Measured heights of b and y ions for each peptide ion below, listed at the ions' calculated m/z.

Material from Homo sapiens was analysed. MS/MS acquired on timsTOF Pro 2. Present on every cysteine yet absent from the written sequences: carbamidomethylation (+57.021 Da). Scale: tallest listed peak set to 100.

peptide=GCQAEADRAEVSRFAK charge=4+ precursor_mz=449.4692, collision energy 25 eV
346.118 44 b3
417.155 53 b4
532.304 100 y9²⁺
608.352 61 y5
625.336 66 y11²⁺
689.857 60 y12²⁺
707.420 40 y6
725.376 87 y13²⁺

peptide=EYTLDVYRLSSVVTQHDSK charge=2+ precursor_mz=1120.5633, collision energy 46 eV
349.172 89 y3
486.231 100 y4
614.289 74 y5
715.337 100 y6
1087.538 97 y10

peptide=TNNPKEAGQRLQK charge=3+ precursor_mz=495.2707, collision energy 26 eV
330.141 61 b3
400.741 62 y7²⁺
465.262 62 y8²⁺
529.309 73 y9²⁺
577.836 70 y10²⁺
634.857 81 y11²⁺
669.350 79 b12²⁺
672.415 41 y5
684.331 28 b6
691.879 100 y12²⁺
729.437 46 y6
800.474 56 y7
929.516 42 y8
1057.611 35 y9

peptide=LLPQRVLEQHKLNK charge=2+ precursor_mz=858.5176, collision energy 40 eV
261.156 86 y2
374.240 100 y3
502.335 89 y4
639.394 87 y5
767.452 88 y6
896.495 91 y7
949.583 97 b8
1077.641 74 b9
1214.700 63 b10

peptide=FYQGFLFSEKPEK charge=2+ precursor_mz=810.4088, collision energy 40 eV
276.155 100 y2
311.139 57 b2
373.208 46 y3
439.198 45 b3
496.219 33 b4
501.303 70 y4
630.346 10 y5
643.287 55 b5
717.378 49 y6
756.372 46 b6
864.446 48 y7
903.440 24 b7
977.530 39 y8
990.472 52 b8
1124.599 81 y9
1181.620 65 y10
1247.609 5 b10
1309.679 35 y11
1344.662 28 b11

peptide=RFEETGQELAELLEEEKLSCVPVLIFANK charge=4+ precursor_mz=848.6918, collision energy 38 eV
424.698 56 b7²⁺
451.279 32 y8²⁺
479.261 25 y4
489.220 100 b8²⁺
545.762 54 b9²⁺
581.280 42 b10²⁺
592.345 78 y5
645.802 47 b11²⁺
663.310 21 b5
702.344 30 b12²⁺
705.429 46 y6
720.331 38 b6
758.886 50 b13²⁺
804.498 20 y7
809.455 53 y14²⁺
823.407 38 b14²⁺
848.390 30 b7
887.928 27 b15²⁺
901.551 86 y8
938.498 9 y16²⁺
952.450 52 b16²⁺
977.432 9 b8
995.040 52 y17²⁺
1000.619 20 y9
1016.497 39 b17²⁺
1051.582 24 y18²⁺
1073.039 15 b18²⁺
1090.516 27 b9
1116.103 36 y19²⁺
1116.555 68 b19²⁺
1151.622 3 y20²⁺
1161.553 30 b10
1196.570 35 b20²⁺
1208.164 42 y21²⁺
1246.105 38 b21²⁺
1272.685 38 y22²⁺
1290.596 28 b11
1294.631 31 b22²⁺
1403.680 27 b12

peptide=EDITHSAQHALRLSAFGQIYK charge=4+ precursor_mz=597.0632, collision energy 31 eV
245.077 92 b2
310.176 61 y2
358.161 82 b3
510.231 52 b9²⁺
551.319 72 y4
591.835 94 y10²⁺
602.291 63 b11²⁺
608.340 73 y5
648.377 100 y11²⁺
680.342 73 b12²⁺
683.299 32 b6
683.896 47 y12²⁺
752.425 88 y13²⁺
754.337 66 b7
755.409 40 y6
780.400 54 b14²⁺
815.918 92 b15²⁺
826.446 23 y7
882.395 37 b8
895.489 74 y16²⁺
913.478 32 y8
917.963 89 b17²⁺
981.993 99 b18²⁺

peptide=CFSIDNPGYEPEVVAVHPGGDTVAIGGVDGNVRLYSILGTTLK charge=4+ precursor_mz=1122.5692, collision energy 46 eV
308.106 61 b2
395.138 33 b3
508.222 77 b4
623.249 64 b5
737.292 47 b6
767.951 56 y14²⁺
834.345 15 b7
891.367 46 b8
957.938 55 b17²⁺
1108.661 92 y10
1121.000 100 b21²⁺
1183.472 11 b10
1287.200 35 y26²⁺
1419.674 5 b28²⁺

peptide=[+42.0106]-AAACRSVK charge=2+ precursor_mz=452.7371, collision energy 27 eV
256.129 44 b3
333.213 60 y3
489.314 100 y4
572.261 29 b5
649.345 46 y5
659.293 30 b6
720.382 33 y6
758.361 92 b7
791.419 44 y7

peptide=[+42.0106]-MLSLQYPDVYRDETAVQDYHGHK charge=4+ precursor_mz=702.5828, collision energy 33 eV
287.142 72 b2
374.174 74 b3
487.258 34 b4
492.238 100 y8²⁺
615.317 63 b5
641.315 27 y5
642.802 82 y11²⁺
700.315 20 y12²⁺
756.342 48 y6
859.898 59 y14²⁺
877.409 58 b14²⁺
884.401 61 y7
909.432 21 y15²⁺
966.945 6 y16²⁺
983.469 47 y8
1015.472 58 y17²⁺
1054.506 51 y9
1084.004 55 b18²⁺
1089.529 30 b9
1097.003 60 y18²⁺
1161.033 66 y19²⁺

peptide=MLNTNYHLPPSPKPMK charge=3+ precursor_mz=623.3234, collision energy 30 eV
359.175 72 b3
375.206 12 y3
392.723 58 y7²⁺
441.249 96 y8²⁺
494.239 57 b8²⁺
497.791 51 y9²⁺
600.354 27 y5
634.808 53 b11²⁺
683.335 18 b12²⁺
704.874 53 y12²⁺
737.329 45 b6
747.382 62 b13²⁺
755.398 46 y13²⁺
784.439 28 y7
812.419 100 y14²⁺
861.429 17 b15²⁺
868.961 53 y15²⁺
874.388 50 b7
881.491 98 y8
987.472 26 b8
994.575 40 y9
1131.634 25 y10
1294.698 34 y11

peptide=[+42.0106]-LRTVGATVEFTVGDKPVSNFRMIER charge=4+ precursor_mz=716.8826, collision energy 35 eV
576.303 65 y9²⁺
1013.015 100 y17²⁺
1062.549 67 y18²⁺
1113.073 30 y19²⁺
1177.102 53 y21²⁺
1226.636 42 y22²⁺